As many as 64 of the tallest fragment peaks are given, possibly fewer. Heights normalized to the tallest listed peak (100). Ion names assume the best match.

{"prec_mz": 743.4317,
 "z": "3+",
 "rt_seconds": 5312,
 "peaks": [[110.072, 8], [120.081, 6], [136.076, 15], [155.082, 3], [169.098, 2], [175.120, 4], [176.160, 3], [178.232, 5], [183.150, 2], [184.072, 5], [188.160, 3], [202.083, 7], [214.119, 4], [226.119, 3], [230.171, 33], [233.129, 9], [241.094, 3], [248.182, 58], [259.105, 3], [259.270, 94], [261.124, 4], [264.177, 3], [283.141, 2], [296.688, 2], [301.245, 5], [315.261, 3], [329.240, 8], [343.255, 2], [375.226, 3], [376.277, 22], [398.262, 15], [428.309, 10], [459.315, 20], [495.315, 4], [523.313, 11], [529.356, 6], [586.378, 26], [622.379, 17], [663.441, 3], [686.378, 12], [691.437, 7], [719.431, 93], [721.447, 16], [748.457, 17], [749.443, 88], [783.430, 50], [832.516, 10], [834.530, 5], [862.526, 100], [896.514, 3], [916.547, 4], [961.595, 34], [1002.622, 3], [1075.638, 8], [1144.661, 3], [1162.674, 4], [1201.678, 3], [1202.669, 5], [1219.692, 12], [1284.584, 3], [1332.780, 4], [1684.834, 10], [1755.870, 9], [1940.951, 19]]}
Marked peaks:
* 376.277 = y1+
* 523.313 = y2+
* 686.378 = y3+
* 783.430 = y4+
* 896.514 = y5+
* 329.240 = b1+
* 428.309 = b2+
* 529.356 = b3+
* 586.378 = b4+
* 749.443 = b5+
* 862.526 = b6+
* 961.595 = b7+
* 1075.638 = b8+
* 1162.674 = b9+
* 1219.692 = b10+
* 1332.780 = b11+
* 459.315 = y2-CH4SO+
* 622.379 = y3-CH4SO+
* 719.431 = y4-CH4SO+
* 832.516 = y5-CH4SO+
* 1002.622 = y7-CH4SO+
* 1144.661 = b9-H2O+
* 1201.678 = b10-H2O+
* 1202.669 = b10-NH3+
* 301.245 = a1+
* 721.447 = a5+
* 834.530 = a6+
* 184.072 = internal NS-H2O
* 202.083 = internal NS
* 214.119 = internal VN
* 233.129 = internal PY-CO
* 241.094 = internal NSG-H2O
* 259.105 = internal NSG
* 261.124 = internal PY
* 136.076 = immonium Y
* 230.171 = tag ion
Likeliest peptide: [+229.1629]-VVTGYLVNSGLLPYM[+15.9949]K[+229.1629]
Reliability: 99%
Lower-ranked matches: none close
Modified residues: a TMT 6/10/11-plex tag on the N-terminus, oxidation on M15 and a TMT 6/10/11-plex tag on K16 | Molecular formula: C98[13C]8H172N20[15N]2O27S | Precursor mass error: +1.8 ppm | Precursor neutral mass: 2227.273 Da | Order taken from the database: none

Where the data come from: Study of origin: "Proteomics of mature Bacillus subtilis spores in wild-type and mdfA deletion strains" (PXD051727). This one is from Bacillus subtilis PY79. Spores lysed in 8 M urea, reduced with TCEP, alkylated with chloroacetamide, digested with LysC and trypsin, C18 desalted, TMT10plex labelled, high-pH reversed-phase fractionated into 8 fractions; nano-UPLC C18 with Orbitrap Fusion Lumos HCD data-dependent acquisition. The sample: strain: PY79; material: mature spores; extract: high pH reversed-phase peptide fraction; fraction: 8. Proteolytic enzyme: trypsin.